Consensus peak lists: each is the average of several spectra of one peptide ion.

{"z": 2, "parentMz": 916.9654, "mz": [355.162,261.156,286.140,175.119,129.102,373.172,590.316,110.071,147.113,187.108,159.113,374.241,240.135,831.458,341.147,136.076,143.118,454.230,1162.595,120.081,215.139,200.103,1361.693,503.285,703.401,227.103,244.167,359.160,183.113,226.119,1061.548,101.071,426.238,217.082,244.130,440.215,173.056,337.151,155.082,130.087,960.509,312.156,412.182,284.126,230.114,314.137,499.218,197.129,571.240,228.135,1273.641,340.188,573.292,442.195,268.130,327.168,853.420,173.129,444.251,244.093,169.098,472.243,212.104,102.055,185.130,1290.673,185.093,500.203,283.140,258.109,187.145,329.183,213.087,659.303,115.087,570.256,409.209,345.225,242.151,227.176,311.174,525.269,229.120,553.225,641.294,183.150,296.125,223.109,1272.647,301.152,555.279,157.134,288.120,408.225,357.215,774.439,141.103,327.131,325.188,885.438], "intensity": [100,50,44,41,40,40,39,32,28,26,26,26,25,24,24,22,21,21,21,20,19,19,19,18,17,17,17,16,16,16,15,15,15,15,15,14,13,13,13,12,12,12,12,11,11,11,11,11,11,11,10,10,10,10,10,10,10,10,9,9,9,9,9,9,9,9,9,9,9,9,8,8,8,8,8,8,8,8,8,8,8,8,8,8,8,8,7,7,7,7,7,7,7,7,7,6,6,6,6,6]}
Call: DGISVAQTTEGALSEINK
How sure: confident, 99%
Calculated mass: 1831.9163 Da; Share of listed intensity explained: 48%; Backbone bonds with an ion: 16 of 17
What each peak is: 101.071 = Imm-Q | 102.055 = Imm-E | 129.102 = y1-H2O | 130.087 = y1-NH3 | 147.113 = y1 | 173.056 = b2 | 242.151 = GAL internal | 244.130 = y2-NH3 | 258.109 = EGA internal | 261.156 = y2 | 268.130 = b3-H2O | 283.140 = AQT-H2O internal | 286.140 = b3 | 288.120 = TEG internal | 301.152 = AQT internal | 329.183 = GALS internal | 355.162 = b4-H2O | 357.215 = y3-NH3 | 359.160 = TEGA internal | 373.172 = b4 | 374.241 = y3 | 444.251 = a5 | 454.230 = b5-H2O | 472.243 = b5 | 503.285 = y4 | 525.269 = b6-H2O | 573.292 = y5-NH3 | 590.316 = y5 | 703.401 = y6 | 774.439 = y7 | 831.458 = y8 | 960.509 = y9 | 1061.548 = y10 | 1162.595 = y11 | 1272.647 = y12-H2O | 1273.641 = y12-NH3 | 1290.673 = y12 | 1361.693 = y13

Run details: Organism: Escherichia coli. Fragmentation was carried out by HCD.